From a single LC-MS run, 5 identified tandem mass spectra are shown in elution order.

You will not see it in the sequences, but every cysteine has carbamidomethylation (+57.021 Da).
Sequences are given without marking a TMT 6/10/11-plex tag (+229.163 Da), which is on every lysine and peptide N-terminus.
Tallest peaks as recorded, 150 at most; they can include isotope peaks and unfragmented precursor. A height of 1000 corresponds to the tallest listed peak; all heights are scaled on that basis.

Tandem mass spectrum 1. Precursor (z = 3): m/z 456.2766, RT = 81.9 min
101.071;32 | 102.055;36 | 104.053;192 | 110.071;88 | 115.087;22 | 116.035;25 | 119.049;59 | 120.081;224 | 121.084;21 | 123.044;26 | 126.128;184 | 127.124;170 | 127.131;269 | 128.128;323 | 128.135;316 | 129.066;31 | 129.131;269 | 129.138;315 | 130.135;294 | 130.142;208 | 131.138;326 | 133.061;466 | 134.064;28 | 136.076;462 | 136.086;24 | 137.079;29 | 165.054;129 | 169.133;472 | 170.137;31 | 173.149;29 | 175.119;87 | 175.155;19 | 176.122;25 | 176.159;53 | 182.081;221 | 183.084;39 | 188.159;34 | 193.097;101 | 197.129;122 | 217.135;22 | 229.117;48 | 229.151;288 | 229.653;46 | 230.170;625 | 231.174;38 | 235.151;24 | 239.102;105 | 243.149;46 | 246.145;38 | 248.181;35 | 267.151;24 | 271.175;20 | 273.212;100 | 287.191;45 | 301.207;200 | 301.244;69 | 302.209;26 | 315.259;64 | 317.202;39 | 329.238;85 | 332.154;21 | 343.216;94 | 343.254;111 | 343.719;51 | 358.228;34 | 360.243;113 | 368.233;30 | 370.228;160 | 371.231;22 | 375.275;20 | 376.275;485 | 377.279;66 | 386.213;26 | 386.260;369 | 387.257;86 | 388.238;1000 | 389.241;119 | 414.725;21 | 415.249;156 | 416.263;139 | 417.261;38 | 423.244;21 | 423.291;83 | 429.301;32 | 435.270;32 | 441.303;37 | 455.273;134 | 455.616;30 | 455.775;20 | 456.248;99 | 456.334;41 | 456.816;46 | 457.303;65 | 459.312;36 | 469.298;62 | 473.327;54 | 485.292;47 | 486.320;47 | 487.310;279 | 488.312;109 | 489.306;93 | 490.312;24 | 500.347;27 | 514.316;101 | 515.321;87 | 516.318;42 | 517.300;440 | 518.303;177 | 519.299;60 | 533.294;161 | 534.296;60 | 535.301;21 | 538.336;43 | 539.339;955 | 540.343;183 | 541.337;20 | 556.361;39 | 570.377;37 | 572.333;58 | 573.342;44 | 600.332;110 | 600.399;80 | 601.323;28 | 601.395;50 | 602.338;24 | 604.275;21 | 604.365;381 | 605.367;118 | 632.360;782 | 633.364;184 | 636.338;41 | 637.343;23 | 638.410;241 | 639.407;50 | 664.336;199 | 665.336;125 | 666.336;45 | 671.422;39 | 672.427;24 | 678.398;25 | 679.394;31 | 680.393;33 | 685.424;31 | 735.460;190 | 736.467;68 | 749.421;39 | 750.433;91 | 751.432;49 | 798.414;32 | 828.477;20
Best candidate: ASPFPVYK
Confidence: firm, 99%
Alternative assignments: none in contention
Modified residues: only the fixed ones | Chemical formula: C61[13C]8H105N11[15N]2O15 | Intensity explained: 53% | Neutral mass: 1365.808 Da | Order taken from the database: none
Annotated peaks:
- 120.081: immonium F
- 121.084: immonium F 13C
- 126.128: reporter
- 127.124: reporter
- 127.131: reporter
- 128.128: reporter
- 128.135: reporter
- 129.131: reporter
- 129.138: reporter
- 130.135: reporter
- 130.142: reporter
- 131.138: reporter
- 136.076: immonium Y
- 137.079: immonium Y 13C
- 230.170: tag ion
- 231.174: tag ion 13C
- 273.212: a1
- 301.207: b1
- 302.209: b1 13C
- 360.243: a2
- 368.233: y4^2
- 370.228: b2-H2O
- 371.231: b2-H2O 13C
- 376.275: y1
- 377.279: y1 13C
- 388.238: b2
- 389.241: b2 13C
- 485.292: b3
- 539.339: y2
- 540.343: y2 13C
- 604.365: a4
- 605.367: a4 13C
- 632.360: b4
- 633.364: b4 13C
- 638.410: y3
- 639.407: y3 13C
- 735.460: y4
- 736.467: y4 13C
- 828.477: b6

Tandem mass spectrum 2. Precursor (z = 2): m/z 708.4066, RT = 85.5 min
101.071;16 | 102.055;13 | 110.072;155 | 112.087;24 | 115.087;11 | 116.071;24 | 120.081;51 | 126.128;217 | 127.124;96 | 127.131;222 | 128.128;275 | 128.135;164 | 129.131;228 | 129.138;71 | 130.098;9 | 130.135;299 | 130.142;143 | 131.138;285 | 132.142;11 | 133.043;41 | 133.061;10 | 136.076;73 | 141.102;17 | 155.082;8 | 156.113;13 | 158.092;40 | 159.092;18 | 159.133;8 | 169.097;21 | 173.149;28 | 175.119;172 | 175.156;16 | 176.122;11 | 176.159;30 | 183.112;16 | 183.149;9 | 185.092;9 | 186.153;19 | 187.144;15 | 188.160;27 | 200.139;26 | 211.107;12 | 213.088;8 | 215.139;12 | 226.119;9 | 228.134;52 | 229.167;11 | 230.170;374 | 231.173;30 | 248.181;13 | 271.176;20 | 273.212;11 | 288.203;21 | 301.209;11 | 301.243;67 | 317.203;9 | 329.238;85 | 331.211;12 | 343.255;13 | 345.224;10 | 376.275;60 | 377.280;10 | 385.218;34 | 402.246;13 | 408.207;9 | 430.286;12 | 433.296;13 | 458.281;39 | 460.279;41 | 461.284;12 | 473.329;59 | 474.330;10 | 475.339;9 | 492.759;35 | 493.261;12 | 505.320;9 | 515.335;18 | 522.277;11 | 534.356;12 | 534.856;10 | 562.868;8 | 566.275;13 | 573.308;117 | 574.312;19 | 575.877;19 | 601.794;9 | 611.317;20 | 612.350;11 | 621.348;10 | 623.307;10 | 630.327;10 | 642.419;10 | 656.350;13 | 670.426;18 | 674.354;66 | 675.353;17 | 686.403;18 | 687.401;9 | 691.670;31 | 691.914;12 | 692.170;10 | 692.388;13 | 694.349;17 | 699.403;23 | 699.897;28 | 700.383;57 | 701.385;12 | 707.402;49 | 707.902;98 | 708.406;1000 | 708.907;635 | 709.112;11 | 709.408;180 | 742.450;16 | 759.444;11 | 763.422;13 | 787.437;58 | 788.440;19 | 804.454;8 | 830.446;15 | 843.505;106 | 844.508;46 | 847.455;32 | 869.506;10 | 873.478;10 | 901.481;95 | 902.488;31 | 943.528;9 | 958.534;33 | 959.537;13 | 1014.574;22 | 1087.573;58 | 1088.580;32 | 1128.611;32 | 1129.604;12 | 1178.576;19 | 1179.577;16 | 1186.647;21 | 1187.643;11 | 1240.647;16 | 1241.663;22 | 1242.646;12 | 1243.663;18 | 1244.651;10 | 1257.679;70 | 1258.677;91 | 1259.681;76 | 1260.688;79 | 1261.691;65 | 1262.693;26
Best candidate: VEDTLNLNLR
Confidence: firm, 99%
Alternative assignments: none in contention
Modified residues: only the fixed ones | Chemical formula: C58[13C]4H107N16[15N]O20 | Intensity explained: 71% | Neutral mass: 1414.799 Da | Order taken from the database: none
Annotated peaks:
- 102.055: immonium E
- 112.087: immonium R-NH3
- 126.128: reporter
- 127.124: reporter
- 127.131: reporter
- 128.128: reporter
- 128.135: reporter
- 129.131: reporter
- 129.138: reporter
- 130.135: reporter
- 130.142: reporter
- 131.138: reporter
- 132.142: reporter 13C
- 158.092: y1-NH3
- 175.119: y1
- 176.122: y1 13C
- 230.170: tag ion
- 231.173: tag ion 13C
- 271.176: y2-NH3
- 288.203: y2
- 301.243: a1
- 329.238: b1
- 385.218: y3-NH3
- 402.246: y3
- 430.286: a2
- 458.281: b2
- 515.335: y4
- 573.308: b3
- 574.312: b3 13C
- 612.350: y5-NH3
- 656.350: b4-H2O
- 674.354: b4
- 675.353: b4 13C
- 699.403: precursor-H2O^2
- 699.897: precursor-NH3^2
- 708.406: precursor^2
- 708.907: precursor^2 13C
- 709.408: precursor^2 13C2
- 742.450: y6
- 759.444: a5
- 787.437: b5
- 788.440: b5 13C
- 843.505: y7
- 844.508: y7 13C
- 901.481: b6
- 902.488: b6 13C
- 958.534: y8
- 959.537: y8 13C
- 1014.574: b7
- 1087.573: y9
- 1088.580: y9 13C
- 1128.611: b8

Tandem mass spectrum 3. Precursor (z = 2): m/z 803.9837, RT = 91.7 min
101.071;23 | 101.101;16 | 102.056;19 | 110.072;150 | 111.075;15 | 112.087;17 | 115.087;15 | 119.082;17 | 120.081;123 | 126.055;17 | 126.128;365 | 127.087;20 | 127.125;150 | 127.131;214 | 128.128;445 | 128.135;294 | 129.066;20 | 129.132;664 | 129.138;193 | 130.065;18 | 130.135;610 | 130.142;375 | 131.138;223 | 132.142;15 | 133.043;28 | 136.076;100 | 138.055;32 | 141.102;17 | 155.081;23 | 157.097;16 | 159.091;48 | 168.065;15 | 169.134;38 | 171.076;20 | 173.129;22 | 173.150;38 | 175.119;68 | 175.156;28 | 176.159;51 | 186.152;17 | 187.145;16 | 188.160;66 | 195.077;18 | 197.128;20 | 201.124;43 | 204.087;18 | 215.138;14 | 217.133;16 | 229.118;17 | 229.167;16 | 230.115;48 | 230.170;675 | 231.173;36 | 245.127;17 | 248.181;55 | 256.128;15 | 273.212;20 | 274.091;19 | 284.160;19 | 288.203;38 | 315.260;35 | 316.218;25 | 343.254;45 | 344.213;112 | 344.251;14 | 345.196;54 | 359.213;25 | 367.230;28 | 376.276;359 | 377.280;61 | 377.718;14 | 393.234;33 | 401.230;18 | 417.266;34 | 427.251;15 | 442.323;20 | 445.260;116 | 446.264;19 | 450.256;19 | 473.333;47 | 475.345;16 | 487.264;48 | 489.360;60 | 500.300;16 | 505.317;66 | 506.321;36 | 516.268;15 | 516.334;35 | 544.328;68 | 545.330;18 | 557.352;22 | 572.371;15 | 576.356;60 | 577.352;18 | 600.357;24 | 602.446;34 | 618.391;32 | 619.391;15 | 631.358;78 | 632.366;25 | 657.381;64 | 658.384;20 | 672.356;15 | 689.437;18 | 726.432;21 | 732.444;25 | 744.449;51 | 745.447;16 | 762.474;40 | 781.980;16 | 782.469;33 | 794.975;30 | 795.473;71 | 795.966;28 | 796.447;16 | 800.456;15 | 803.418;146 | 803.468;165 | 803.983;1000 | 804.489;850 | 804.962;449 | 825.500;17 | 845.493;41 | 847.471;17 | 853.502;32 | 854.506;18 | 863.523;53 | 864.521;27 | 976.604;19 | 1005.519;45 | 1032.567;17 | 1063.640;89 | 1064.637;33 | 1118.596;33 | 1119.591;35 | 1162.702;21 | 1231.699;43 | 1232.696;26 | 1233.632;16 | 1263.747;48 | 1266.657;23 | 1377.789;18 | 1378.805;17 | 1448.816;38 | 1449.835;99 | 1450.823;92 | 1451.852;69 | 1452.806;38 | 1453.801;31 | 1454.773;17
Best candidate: NTVSLTCLIK
Confidence: firm, 99%
Alternative assignments: none in contention
Modified residues: only the fixed ones | Chemical formula: C65[13C]8H129N15[15N]2O20S | Intensity explained: 68% | Neutral mass: 1605.953 Da | Order taken from the database: none
Annotated peaks:
- 126.128: reporter
- 127.125: reporter
- 127.131: reporter
- 128.128: reporter
- 128.135: reporter
- 129.132: reporter
- 129.138: reporter
- 130.135: reporter
- 130.142: reporter
- 131.138: reporter
- 132.142: reporter 13C
- 133.043: immonium C(cam)
- 230.170: tag ion
- 231.173: tag ion 13C
- 316.218: a1
- 344.213: b1
- 376.276: y1
- 377.280: y1 13C
- 417.266: a2
- 427.251: b2-H2O
- 445.260: b2
- 446.264: b2 13C
- 489.360: y2
- 516.334: a3
- 544.328: b3
- 545.330: b3 13C
- 602.446: y3
- 631.358: b4
- 632.366: b4 13C
- 726.432: b5-H2O
- 744.449: b5
- 745.447: b5 13C
- 762.474: y4
- 794.975: precursor-H2O^2
- 795.473: precursor-NH3^2
- 803.983: precursor^2
- 804.489: precursor^2 13C
- 845.493: b6
- 863.523: y5
- 864.521: y5 13C
- 976.604: y6
- 1005.519: b7
- 1063.640: y7
- 1064.637: y7 13C
- 1118.596: b8
- 1119.591: b8 13C
- 1162.702: y8
- 1231.699: b9
- 1232.696: b9 13C
- 1263.747: y9

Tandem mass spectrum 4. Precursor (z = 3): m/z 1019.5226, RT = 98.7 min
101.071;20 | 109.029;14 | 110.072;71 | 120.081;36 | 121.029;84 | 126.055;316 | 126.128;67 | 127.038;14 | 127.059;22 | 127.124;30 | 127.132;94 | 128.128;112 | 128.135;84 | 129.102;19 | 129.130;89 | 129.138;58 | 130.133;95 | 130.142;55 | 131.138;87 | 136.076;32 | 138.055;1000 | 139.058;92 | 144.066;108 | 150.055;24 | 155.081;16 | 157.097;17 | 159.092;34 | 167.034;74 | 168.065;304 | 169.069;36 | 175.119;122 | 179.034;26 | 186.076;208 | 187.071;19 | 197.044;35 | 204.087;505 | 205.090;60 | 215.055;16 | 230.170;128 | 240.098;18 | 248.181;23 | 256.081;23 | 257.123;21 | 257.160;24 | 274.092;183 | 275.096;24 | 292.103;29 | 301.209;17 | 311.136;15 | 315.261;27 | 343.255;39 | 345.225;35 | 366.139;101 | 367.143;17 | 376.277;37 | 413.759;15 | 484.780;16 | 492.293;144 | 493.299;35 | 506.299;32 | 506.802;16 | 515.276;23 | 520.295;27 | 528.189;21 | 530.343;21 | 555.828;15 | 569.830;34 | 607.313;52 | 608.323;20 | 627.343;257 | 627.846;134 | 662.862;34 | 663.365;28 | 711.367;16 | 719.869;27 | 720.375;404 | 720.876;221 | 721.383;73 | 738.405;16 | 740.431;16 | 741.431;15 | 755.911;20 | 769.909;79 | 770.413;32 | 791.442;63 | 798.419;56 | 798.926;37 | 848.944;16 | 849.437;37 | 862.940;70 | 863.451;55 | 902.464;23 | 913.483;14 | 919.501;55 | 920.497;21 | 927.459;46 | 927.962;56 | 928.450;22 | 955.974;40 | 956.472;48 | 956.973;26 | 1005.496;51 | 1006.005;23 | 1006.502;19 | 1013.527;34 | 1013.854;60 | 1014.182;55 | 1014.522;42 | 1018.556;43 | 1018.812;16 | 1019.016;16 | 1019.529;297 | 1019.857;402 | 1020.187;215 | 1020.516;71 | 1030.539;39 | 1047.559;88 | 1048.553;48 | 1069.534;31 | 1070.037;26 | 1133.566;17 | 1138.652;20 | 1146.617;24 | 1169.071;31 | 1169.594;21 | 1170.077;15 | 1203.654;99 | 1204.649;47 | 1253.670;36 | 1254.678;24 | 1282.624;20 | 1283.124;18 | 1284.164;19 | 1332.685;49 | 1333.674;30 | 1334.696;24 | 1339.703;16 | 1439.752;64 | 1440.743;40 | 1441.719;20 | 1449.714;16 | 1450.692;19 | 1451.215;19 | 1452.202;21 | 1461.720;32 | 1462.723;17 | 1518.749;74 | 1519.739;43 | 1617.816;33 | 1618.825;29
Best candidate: GSRPGAVGGAVDADVGEEGVQQALDFAVR
Confidence: firm, 99%
Alternative assignments: none in contention
Modified residues: only the fixed ones | Chemical formula: C127[13C]4H211N38[15N]O45 | Intensity explained: 55% | Neutral mass: 3055.546 Da | Order taken from the database: G1-G9, A27-V28
Annotated peaks:
- 101.071: immonium Q
- 120.081: immonium F
- 126.128: reporter
- 127.124: reporter
- 127.132: reporter
- 128.128: reporter
- 128.135: reporter
- 129.130: reporter
- 129.138: reporter
- 130.133: reporter
- 130.142: reporter
- 131.138: reporter
- 175.119: y1
- 230.170: tag ion
- 257.160: y2-NH3
- 345.225: y3
- 484.780: b9^2
- 492.293: y4
- 493.299: y4 13C
- 515.276: y9-H2O^2
- 520.295: b10^2
- 569.830: b11^2
- 607.313: y5
- 627.343: b12^2
- 627.846: b12^2 13C
- 662.862: b13^2
- 663.365: b13^2 13C
- 711.367: b14-H2O^2
- 720.375: b14^2
- 720.876: b14^2 13C
- 721.383: b14^2 13C2
- 738.405: b6-NH3
- 769.909: b15^2
- 770.413: b15^2 13C
- 791.442: y7
- 798.419: b16^2
- 798.926: b16^2 13C
- 862.940: b17^2
- 919.501: y8
- 920.497: y8 13C
- 927.459: b18^2
- 927.962: b18^2 13C
- 955.974: b19^2
- 956.472: b19^2 13C
- 956.973: b19^2 13C2
- 1005.496: b20^2
- 1006.005: b20^2 13C
- 1006.502: b20^2 13C2
- 1013.527: precursor-H2O^3
- 1013.854: precursor-H2O^3 13C
- 1014.182: precursor-H2O^3 13C2
- 1014.522: precursor-H2O^3 13C3
- 1019.529: precursor^3
- 1019.857: precursor^3 13C
- 1020.187: precursor^3 13C2
- 1020.516: precursor^3 13C3
- 1030.539: y9-NH3
- 1047.559: y9
- 1048.553: y9 13C
- 1069.534: b21^2
- 1070.037: b21^2 13C
- 1133.566: b22^2
- 1138.652: b11
- 1146.617: y10
- 1169.071: b23^2
- 1203.654: y11
- 1204.649: y11 13C
- 1253.670: b12
- 1254.678: b12 13C
- 1332.685: y12
- 1439.752: b14
- 1441.719: b28^2
- 1461.720: y13
- 1462.723: y13 13C
- 1518.749: y14
- 1519.739: y14 13C
- 1617.816: y15
- 1618.825: y15 13C

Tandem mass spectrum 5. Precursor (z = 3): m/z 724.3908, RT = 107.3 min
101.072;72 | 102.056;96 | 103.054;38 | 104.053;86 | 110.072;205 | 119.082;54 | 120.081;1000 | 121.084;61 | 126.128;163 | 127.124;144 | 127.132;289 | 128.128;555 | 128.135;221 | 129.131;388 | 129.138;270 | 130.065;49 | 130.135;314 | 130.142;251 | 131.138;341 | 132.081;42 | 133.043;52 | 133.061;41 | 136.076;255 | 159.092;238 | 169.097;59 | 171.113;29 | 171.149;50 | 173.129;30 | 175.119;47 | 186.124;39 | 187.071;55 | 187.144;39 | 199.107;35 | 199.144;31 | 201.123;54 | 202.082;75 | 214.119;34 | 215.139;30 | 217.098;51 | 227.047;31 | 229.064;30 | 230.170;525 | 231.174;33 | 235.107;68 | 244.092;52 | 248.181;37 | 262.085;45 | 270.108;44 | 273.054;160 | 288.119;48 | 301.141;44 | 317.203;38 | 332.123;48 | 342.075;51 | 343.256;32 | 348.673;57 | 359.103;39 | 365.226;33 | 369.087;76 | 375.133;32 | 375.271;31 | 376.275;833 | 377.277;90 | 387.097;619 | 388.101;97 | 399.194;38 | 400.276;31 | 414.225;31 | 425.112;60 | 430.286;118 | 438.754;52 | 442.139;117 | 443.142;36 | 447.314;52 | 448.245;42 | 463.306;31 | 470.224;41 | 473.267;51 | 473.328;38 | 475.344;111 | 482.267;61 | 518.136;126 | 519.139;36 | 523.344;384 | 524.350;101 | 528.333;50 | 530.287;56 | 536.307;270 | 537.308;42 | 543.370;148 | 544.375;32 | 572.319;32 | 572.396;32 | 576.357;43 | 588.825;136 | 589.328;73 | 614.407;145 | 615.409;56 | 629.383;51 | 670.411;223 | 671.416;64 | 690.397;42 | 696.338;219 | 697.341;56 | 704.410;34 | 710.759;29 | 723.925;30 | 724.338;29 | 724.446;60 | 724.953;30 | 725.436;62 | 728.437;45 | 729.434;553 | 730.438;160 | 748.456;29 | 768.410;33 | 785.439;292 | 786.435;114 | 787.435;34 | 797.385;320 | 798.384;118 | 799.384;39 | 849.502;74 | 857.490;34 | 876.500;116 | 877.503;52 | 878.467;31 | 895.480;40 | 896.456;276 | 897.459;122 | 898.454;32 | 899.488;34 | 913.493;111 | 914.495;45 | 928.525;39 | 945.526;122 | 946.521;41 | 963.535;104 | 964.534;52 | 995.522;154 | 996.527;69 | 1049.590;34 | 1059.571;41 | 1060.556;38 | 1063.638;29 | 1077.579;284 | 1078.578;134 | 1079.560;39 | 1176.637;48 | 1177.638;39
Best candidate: SLLADFSNVVVTCCK
Confidence: firm, 99%
Alternative assignments: none in contention
Modified residues: only the fixed ones | Chemical formula: C89[13C]8H161N21[15N]2O28S2 | Intensity explained: 61% | Protein: Afamin (AFM, A0A8I3NCZ8) | Neutral mass: 2170.151 Da | Order taken from the database: none
Annotated peaks:
- 120.081: immonium F
- 121.084: immonium F 13C
- 126.128: reporter
- 127.124: reporter
- 127.132: reporter
- 128.128: reporter
- 128.135: reporter
- 129.131: reporter
- 129.138: reporter
- 130.135: reporter
- 130.142: reporter
- 131.138: reporter
- 133.043: immonium C(cam)
- 171.149: int(VV-CO)
- 173.129: int(VT-CO)
- 186.124: int(NV-CO)
- 187.071: int(AD)
- 199.144: int(VV)
- 201.123: int(VT)
- 202.082: int(SN)
- 214.119: int(NV)
- 217.098: int(FS-H2O)
- 230.170: tag ion
- 231.174: tag ion 13C
- 235.107: int(FS)
- 262.085: int(TC)
- 317.203: b1
- 348.673: y3^2
- 376.275: y1
- 377.277: y1 13C
- 399.194: y4^2
- 430.286: b2
- 536.307: y2
- 537.308: y2 13C
- 543.370: b3
- 544.375: b3 13C
- 614.407: b4
- 615.409: b4 13C
- 696.338: y3
- 697.341: y3 13C
- 729.434: b5
- 730.438: b5 13C
- 797.385: y4
- 798.384: y4 13C
- 799.384: y4 13C2
- 876.500: b6
- 877.503: b6 13C
- 896.456: y5
- 897.459: y5 13C
- 945.526: b7-H2O
- 946.521: b7-H2O 13C
- 963.535: b7
- 964.534: b7 13C
- 995.522: y6
- 996.527: y6 13C
- 1049.590: a8
- 1059.571: b8-H2O
- 1060.556: b8-NH3
- 1077.579: b8
- 1078.578: b8 13C
- 1176.637: b9
- 1177.638: b9 13C

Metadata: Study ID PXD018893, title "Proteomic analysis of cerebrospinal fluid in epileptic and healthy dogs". Material from Canis lupus familiaris was analysed. CSF proteins (35 µg) reduced, alkylated, acetone-precipitated, trypsin-digested, TMT sixplex labelled with pooled internal standard; nanoLC on 50 cm PepMap C18, 120 min gradient, Q Exactive Plus positive mode DDA Top8 with HCD. The sample: material: cerebrospinal fluid. Protease used: trypsin. MS/MS acquired on Q Exactive Plus.